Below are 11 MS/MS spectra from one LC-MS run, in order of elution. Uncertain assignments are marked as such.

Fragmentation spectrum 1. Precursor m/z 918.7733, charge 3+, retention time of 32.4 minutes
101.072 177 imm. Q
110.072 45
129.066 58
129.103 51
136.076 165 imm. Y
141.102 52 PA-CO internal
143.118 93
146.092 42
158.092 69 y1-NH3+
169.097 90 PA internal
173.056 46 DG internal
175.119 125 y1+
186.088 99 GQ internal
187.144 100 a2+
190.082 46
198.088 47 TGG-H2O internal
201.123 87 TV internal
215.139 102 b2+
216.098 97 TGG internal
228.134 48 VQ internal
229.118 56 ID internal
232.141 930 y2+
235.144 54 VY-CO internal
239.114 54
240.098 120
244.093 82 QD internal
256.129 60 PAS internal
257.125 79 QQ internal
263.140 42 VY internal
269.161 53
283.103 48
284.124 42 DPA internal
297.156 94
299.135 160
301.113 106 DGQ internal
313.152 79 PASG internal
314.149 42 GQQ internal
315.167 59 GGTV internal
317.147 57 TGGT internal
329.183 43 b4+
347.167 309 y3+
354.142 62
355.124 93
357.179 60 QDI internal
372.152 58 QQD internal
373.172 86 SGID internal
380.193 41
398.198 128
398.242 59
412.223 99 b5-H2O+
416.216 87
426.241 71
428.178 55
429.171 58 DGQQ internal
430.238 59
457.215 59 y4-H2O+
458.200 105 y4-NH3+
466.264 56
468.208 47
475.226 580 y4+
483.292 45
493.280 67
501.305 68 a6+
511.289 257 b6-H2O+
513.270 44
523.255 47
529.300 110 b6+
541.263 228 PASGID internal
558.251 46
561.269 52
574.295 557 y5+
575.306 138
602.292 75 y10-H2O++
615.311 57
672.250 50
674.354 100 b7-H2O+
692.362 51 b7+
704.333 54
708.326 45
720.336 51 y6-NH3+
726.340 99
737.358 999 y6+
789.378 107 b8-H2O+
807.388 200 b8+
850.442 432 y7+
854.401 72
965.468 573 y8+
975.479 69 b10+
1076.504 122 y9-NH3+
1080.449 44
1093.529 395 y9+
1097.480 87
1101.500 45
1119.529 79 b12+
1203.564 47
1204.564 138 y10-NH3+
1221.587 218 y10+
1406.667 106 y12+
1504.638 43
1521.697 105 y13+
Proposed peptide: LTGGTVYDPASGIDGQQQDIYVQDGR as its M+1 isotope, secure
Cleavages seen: 19 of 25
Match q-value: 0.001

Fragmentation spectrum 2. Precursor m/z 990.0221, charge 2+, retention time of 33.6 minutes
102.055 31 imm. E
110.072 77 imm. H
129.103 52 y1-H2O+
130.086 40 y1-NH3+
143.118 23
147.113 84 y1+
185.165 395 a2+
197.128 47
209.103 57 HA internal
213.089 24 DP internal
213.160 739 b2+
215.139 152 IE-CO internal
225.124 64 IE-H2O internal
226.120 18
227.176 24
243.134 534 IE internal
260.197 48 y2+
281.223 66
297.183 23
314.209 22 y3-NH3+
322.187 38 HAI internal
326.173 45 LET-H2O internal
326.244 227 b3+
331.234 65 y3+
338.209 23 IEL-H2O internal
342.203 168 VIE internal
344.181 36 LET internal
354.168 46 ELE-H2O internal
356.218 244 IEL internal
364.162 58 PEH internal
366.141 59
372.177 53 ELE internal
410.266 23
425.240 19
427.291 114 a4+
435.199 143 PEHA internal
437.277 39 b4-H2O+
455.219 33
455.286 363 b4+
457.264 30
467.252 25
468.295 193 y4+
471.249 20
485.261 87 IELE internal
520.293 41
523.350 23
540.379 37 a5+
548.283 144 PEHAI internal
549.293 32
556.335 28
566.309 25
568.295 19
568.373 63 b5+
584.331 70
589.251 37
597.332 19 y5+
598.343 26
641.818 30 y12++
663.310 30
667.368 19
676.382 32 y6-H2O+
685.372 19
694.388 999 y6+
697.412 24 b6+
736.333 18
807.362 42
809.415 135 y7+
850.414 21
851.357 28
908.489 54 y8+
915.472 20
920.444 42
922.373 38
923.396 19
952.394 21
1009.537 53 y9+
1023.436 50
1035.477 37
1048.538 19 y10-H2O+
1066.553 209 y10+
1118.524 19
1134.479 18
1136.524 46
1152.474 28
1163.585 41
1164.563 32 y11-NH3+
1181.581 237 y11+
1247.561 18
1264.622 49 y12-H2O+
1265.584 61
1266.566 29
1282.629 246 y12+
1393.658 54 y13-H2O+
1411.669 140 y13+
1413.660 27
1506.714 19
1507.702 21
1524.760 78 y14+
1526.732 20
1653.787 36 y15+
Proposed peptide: LVIELETN(deam)GTVDPEHAIK, secure
Cleavages seen: 16 of 17
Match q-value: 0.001

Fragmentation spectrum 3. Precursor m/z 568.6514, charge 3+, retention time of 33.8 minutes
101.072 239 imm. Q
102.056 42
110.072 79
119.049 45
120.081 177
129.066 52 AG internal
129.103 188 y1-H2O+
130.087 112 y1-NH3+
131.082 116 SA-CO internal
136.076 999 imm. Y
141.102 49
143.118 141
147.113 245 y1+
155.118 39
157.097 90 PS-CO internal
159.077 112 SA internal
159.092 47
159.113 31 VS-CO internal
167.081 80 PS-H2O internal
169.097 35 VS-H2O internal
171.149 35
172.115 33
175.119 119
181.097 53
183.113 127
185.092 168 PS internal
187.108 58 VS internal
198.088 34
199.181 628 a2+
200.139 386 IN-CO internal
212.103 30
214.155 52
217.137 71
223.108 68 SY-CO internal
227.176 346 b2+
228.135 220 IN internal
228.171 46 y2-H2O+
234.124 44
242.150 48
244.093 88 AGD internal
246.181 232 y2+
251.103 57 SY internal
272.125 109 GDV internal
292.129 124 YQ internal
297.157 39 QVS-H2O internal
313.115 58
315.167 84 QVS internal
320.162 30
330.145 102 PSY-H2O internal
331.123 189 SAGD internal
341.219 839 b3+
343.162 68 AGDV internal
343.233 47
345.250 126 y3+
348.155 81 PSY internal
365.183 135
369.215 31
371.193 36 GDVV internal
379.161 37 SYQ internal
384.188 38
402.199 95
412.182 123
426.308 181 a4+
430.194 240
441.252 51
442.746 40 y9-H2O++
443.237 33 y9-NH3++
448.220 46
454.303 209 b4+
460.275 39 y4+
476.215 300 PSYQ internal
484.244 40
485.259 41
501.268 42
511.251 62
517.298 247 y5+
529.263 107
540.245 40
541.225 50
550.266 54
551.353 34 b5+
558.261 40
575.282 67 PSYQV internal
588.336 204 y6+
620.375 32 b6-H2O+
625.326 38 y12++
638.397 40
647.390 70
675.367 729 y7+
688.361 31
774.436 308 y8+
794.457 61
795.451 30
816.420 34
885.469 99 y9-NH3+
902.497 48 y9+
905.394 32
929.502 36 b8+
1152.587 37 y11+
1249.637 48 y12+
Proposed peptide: LINIPSYQVSAGDVVK as its M+1 isotope, secure
Cleavages seen: 13 of 15
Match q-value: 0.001

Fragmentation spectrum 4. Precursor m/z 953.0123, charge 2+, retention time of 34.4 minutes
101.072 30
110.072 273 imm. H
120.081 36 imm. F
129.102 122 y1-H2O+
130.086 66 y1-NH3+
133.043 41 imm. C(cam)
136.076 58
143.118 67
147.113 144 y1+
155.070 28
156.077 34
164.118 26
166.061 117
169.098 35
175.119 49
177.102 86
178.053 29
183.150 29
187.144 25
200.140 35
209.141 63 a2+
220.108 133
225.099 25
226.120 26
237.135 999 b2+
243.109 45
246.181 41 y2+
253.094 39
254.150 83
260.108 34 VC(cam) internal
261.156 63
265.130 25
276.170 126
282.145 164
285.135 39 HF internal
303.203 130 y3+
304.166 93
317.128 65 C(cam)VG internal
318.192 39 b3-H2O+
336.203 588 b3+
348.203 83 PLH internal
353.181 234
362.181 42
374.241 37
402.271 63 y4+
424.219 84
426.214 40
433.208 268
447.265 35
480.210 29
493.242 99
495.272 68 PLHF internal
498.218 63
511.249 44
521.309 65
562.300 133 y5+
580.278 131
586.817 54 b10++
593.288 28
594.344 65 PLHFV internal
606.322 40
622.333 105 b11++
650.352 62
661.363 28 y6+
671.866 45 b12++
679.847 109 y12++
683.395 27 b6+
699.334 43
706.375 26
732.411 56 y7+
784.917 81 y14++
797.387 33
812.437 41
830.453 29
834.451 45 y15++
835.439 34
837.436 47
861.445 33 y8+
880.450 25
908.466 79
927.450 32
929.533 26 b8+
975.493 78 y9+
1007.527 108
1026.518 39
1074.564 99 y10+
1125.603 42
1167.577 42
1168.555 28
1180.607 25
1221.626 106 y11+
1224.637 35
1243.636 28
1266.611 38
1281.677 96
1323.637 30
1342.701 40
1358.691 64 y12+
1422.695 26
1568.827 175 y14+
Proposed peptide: VHVPLHFVNEAVC(cam)VGVK as its M+1 isotope, secure
Cleavages seen: 14 of 16
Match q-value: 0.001

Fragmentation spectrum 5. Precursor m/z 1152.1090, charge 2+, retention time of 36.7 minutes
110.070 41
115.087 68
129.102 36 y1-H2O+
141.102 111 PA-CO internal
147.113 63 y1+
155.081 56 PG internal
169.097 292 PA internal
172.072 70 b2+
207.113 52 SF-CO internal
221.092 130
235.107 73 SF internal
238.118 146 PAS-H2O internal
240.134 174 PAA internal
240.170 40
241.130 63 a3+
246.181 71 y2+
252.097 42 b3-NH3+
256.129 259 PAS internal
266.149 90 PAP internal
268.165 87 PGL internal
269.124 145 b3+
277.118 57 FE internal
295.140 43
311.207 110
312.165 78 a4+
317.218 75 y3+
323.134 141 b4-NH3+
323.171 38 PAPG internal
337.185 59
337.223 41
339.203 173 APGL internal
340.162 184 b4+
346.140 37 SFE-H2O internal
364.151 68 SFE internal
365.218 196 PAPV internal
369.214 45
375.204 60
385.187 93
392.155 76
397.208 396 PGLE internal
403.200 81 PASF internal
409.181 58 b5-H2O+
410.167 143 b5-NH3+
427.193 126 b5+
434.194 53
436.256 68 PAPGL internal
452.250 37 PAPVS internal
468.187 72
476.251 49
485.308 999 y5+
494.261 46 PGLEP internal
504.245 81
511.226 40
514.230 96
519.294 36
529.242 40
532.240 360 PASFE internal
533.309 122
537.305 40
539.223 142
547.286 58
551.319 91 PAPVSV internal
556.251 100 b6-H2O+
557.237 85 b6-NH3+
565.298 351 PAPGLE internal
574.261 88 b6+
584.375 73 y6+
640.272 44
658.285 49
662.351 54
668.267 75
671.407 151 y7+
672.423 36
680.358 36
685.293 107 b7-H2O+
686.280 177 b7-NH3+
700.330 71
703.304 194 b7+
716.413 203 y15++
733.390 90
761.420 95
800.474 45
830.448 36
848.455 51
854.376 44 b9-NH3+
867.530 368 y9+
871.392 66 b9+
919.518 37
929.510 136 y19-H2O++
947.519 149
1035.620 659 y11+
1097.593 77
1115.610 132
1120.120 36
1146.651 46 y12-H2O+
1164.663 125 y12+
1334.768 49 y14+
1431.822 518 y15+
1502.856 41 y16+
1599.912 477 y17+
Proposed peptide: GNPASFEPAPGLEPAPVSVPAAVK as its M+1 isotope, secure
Cleavages seen: 18 of 23
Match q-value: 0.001

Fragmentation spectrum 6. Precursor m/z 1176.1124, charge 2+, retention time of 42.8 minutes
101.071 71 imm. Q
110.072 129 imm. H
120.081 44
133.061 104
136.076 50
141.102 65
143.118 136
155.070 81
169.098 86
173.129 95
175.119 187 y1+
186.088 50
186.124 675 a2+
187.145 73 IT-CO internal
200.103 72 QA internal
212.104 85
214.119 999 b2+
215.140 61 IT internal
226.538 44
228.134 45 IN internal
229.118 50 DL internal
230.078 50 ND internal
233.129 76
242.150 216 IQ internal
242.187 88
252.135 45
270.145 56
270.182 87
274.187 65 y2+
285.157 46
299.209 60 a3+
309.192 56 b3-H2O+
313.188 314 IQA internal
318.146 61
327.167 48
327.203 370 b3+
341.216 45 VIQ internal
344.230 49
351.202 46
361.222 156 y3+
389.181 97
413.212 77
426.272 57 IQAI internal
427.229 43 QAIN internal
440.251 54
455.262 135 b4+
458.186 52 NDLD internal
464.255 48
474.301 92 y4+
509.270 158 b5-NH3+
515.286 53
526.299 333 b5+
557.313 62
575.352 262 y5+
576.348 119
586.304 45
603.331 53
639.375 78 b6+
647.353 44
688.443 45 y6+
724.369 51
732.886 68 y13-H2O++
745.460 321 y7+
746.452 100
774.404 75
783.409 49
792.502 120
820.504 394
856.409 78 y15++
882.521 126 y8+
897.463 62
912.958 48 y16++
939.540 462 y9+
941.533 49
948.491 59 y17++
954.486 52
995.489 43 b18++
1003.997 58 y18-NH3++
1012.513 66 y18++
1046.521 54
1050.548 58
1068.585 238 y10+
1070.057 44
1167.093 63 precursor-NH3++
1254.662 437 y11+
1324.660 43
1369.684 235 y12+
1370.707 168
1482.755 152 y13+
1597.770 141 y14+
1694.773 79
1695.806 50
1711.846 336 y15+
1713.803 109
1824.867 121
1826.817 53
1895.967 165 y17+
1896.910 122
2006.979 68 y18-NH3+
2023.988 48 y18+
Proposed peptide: NVIQAINDLDWEGHGITLSVR as its M+1 isotope, secure
Cleavages seen: 19 of 20
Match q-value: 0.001

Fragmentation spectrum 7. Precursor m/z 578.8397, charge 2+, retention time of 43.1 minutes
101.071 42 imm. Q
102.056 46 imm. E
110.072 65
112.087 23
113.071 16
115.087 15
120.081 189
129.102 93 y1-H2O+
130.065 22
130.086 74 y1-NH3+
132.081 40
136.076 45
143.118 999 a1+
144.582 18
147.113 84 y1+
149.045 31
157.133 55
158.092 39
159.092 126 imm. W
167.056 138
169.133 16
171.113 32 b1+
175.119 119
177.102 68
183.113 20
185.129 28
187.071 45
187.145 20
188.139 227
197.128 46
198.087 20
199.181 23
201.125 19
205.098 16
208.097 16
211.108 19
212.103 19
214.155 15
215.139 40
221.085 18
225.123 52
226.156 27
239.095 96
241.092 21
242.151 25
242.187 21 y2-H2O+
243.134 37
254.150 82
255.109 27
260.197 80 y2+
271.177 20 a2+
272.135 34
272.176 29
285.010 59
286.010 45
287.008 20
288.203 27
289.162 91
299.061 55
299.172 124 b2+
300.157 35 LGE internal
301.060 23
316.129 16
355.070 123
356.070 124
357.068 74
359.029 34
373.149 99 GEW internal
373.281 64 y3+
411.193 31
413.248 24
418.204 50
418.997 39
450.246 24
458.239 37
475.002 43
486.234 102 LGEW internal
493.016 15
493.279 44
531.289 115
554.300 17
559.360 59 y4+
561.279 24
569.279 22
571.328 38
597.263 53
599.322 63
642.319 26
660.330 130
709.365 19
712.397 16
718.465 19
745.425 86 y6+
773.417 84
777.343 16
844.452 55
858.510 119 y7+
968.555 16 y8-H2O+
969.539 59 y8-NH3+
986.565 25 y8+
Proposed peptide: (cam)-LQLGEWLLK, probable
Cleavages seen: 7 of 8
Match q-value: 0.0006

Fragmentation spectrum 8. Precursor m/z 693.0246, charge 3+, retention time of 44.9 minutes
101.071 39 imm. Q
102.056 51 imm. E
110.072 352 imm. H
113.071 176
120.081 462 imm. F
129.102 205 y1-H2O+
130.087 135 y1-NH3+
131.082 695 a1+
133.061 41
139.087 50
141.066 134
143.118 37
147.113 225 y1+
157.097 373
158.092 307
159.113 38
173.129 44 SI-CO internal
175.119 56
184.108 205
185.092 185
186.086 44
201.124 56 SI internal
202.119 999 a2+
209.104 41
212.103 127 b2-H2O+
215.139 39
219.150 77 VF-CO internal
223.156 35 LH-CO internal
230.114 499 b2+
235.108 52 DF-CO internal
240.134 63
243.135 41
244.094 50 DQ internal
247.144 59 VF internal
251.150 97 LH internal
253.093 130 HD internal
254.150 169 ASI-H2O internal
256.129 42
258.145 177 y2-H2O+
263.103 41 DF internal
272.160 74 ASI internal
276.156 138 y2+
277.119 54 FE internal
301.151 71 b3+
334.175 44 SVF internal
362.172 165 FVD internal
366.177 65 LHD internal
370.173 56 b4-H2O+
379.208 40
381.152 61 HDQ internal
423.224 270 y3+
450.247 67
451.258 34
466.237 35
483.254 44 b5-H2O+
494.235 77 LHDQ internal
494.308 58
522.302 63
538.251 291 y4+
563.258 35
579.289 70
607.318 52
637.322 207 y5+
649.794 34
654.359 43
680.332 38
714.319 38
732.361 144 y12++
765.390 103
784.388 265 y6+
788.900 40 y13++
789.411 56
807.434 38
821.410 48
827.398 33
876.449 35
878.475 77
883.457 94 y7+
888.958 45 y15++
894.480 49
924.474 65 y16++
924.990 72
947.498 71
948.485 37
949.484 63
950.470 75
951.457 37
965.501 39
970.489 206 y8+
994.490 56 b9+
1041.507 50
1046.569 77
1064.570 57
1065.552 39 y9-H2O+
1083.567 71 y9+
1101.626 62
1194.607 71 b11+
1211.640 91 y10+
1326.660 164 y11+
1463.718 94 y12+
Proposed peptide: (cam)-TAASILHDQLSVFVDFEK, favoured

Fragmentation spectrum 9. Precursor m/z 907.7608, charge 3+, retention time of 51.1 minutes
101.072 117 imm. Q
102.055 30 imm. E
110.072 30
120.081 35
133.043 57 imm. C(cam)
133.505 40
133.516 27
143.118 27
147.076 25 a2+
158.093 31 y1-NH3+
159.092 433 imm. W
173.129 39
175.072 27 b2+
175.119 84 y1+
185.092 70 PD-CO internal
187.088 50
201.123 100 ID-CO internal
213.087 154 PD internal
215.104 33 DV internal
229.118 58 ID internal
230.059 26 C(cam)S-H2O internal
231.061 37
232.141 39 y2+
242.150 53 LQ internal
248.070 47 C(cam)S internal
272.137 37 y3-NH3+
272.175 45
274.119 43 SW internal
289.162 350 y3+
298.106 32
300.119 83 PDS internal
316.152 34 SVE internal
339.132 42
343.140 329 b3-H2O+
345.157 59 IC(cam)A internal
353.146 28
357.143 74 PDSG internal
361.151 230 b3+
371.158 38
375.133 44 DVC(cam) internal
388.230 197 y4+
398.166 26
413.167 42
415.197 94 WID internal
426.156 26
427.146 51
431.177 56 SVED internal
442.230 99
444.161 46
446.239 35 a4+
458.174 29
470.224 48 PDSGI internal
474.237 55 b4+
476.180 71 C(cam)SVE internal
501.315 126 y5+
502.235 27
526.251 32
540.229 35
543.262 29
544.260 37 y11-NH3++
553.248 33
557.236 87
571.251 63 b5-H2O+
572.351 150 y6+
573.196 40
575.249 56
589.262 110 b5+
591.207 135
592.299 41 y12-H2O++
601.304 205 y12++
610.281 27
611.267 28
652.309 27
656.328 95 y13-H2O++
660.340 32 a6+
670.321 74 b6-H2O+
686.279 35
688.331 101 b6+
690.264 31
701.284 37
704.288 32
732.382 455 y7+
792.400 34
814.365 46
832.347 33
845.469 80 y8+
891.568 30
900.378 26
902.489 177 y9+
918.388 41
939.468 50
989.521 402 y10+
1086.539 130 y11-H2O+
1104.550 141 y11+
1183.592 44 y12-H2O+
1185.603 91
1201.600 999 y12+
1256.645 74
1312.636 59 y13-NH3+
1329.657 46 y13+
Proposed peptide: SSWIDVC(cam)SVEDLQPDSGIC(cam)ALVGGR as its M+1 isotope, uncertain or SSWIDVC(cam)SIDDLQPDSGIC(cam)ALVGGR as its M+1 isotope, outside chance
The fragments do not clearly separate these candidates.

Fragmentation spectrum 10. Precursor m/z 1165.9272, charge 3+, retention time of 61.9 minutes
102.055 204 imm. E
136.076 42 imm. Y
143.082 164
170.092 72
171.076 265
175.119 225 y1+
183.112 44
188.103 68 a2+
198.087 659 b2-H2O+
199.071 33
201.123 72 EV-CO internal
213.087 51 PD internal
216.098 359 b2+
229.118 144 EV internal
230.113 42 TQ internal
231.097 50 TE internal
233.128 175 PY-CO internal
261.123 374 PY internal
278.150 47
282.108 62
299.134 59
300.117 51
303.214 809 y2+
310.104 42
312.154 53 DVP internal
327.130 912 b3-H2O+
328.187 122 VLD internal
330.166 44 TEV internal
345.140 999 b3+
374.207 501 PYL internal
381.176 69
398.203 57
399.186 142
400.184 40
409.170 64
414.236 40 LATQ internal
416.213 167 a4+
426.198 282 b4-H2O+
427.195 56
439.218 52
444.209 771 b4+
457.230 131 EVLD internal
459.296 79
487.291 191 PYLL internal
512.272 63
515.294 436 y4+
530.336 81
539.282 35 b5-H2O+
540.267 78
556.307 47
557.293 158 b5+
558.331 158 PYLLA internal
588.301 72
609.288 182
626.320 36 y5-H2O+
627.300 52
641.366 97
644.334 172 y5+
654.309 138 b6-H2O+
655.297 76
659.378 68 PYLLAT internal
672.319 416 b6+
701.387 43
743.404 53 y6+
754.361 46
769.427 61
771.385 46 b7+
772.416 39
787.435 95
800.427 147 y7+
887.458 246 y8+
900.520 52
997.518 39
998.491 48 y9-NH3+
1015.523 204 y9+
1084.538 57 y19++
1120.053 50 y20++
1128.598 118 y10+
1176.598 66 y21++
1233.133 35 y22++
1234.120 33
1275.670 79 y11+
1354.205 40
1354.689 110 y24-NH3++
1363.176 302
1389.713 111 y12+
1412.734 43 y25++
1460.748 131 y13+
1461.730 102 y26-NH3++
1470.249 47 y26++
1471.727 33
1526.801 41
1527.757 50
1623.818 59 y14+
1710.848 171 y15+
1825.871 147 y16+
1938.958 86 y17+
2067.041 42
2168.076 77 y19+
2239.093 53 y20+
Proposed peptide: (cam)-GTEVLDVPYLLATQIDSYANFLQSGVEPDKR, favoured

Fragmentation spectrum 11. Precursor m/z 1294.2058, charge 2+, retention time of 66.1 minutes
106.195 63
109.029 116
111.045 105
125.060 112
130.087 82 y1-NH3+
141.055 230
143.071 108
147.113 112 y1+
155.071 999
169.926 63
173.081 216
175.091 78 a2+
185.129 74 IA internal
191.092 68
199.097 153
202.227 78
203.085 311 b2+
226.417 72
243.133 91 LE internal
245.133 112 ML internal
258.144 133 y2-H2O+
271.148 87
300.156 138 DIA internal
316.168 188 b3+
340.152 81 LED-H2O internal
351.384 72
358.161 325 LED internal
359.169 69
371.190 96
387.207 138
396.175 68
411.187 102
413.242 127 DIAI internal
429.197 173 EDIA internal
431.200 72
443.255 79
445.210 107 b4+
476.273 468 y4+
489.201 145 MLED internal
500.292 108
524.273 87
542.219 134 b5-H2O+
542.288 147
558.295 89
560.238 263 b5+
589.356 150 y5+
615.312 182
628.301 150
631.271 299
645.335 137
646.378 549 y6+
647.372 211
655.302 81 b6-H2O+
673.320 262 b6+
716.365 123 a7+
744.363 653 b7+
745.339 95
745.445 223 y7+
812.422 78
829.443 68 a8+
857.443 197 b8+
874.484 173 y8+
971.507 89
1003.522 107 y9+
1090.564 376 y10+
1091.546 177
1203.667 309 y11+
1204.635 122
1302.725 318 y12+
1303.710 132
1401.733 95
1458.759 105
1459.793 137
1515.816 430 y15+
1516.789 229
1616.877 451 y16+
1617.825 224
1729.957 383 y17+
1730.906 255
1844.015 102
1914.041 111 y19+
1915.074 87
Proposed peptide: AMLEDIAILTGGVVISEEVGLSLEK as its M+1 isotope, secure
Cleavages seen: 19 of 24
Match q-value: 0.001

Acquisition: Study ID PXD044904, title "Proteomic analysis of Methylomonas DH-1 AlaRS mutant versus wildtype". The biological material was derived from Methylomonas sp. The study asks why a single-point mutation (L219M) in alanyl-tRNA synthetase raises lactate tolerance in the methanotroph Methylomonas sp. DH-1. Whole-cell proteomes of strains carrying wild-type AlaRS or AlaRS L219M were compared under normal growth and lactate stress. Sample details: strain: DH-1; material: cells; medium: nitrate mineral salts medium with 20% methane. The peptides come from proteins digested with trypsin. Tandem mass spectra were obtained on Q Exactive Plus by means of HCD fragmentation.